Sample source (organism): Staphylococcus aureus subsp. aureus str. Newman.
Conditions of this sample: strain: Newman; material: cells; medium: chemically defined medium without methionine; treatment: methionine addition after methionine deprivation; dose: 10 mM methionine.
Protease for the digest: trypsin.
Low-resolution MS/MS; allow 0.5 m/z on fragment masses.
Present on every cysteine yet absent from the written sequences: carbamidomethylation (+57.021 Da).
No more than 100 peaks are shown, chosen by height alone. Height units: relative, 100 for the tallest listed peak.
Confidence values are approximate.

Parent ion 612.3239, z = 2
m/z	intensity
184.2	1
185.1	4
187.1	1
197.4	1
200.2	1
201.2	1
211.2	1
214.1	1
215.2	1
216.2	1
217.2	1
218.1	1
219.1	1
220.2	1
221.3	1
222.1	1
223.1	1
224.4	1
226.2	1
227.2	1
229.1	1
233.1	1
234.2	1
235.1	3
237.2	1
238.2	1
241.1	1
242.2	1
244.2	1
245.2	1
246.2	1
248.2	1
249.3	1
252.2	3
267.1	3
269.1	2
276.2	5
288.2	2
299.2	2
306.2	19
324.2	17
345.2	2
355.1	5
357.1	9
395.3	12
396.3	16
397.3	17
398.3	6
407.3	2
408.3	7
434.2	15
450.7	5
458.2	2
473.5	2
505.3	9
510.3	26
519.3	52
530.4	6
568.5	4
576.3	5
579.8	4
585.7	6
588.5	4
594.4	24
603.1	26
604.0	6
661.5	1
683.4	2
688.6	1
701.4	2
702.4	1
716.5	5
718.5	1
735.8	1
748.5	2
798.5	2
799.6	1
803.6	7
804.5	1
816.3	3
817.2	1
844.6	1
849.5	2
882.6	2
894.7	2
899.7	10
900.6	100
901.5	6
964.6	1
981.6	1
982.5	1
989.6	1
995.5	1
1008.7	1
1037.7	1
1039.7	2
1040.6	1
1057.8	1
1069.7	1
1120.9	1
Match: SVHPSPLSAYR(+10.01)
How sure: 99%
Competing matches: -
Formula: C48[13C]6H84N12[15N]4O16
Bond coverage: 5 of 10
Source protein: Uracil-DNA glycosylase (ung, A6QEN4)
Neutral mass: 1222.633 Da
Residues the ladder does not order: S1-V2, P6-Y10
Interpreted peaks:
| m/z | ion |
|---|---|
| 185.1 | y1 |
| 306.2 | b3-H2O |
| 324.2 | b3 |
| 510.3 | y9-H2O++ |
| 519.3 | y9++ |
| 603.1 | prec-H2O++ |
| 716.5 | y6 |
| 803.6 | y7 |
| 804.5 | y7 M+1 |
| 882.6 | y8-H2O |
| 900.6 | y8 |
| 901.5 | y8 M+1 |
| 1039.7 | b10 |
| 1040.6 | b10 M+1 |